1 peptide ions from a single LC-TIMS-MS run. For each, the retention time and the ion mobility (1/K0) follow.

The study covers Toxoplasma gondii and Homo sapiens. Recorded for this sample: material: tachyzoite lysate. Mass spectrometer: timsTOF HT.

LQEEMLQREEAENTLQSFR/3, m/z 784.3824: 11.1 min, 1/K0 0.939